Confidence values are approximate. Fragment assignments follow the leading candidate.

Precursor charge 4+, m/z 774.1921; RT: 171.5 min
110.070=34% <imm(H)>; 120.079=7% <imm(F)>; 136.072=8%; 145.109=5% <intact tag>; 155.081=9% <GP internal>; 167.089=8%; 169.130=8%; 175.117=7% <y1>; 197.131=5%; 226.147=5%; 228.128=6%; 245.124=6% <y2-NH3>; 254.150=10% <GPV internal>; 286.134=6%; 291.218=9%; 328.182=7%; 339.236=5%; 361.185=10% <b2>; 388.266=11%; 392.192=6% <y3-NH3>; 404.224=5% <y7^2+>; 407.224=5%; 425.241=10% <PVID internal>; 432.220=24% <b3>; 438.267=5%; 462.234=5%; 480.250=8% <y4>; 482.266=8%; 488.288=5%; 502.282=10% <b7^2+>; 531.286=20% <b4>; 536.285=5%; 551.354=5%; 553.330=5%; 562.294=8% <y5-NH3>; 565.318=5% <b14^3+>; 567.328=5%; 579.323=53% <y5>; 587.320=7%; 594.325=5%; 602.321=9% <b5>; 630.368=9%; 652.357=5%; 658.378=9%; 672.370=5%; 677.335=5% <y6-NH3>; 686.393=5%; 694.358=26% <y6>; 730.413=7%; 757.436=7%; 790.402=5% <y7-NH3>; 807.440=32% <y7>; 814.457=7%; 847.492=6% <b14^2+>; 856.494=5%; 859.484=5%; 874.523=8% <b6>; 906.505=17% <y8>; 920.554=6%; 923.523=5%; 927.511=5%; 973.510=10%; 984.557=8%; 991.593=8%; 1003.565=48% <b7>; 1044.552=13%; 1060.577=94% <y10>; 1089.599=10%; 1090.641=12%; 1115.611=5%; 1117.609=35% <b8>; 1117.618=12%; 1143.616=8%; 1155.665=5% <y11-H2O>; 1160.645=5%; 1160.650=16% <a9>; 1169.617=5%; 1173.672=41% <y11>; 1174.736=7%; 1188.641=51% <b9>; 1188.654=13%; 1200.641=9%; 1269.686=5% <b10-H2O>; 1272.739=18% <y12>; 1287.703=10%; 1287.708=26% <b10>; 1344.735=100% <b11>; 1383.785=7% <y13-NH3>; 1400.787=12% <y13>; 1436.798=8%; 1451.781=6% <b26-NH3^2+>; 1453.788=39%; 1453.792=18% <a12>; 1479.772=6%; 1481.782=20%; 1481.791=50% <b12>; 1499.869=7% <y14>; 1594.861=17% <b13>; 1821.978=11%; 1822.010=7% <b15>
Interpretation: [iTRAQ4plex]-SEAVAK[iTRAQ4plex]ENAVGHIVQVIGPVIDVAFSR [99%]
Modified residues: an iTRAQ 4-plex tag on the N-terminus and an iTRAQ 4-plex tag on K6 | Calculated monoisotopic mass: 3092.7226 Da | Error: +5.4 ppm | Matched intensity: 68% | Protein match: ATP synthase subunit beta (atpD, A0A2W1K1F3) | Protein positions: 2-28 | Observed mass: 3092.739 Da

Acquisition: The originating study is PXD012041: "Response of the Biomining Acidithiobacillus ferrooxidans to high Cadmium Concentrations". The sample was obtained from Acidithiobacillus ferrooxidans ATCC 53993. Cells washed, sonicated; proteins precipitated, reduced (TCEP), alkylated (MMTS), trypsin-digested, iTRAQ 4-plex labelled (114 control, 115 adapted 100 mM CdSO4, 116 75 mM CdSO4 shock), pooled; nanoLC C18 250 min gradient, TripleTOF 5600 IDA. Conditions of this sample: strain: ATCC 53993; material: cells; itraq mix: control (114), adapted to 100 mM CdSO4 (115), 60 min shock in 75 mM CdSO4 (116). Enzyme: trypsin. Instrument for these spectra: TripleTOF 5600.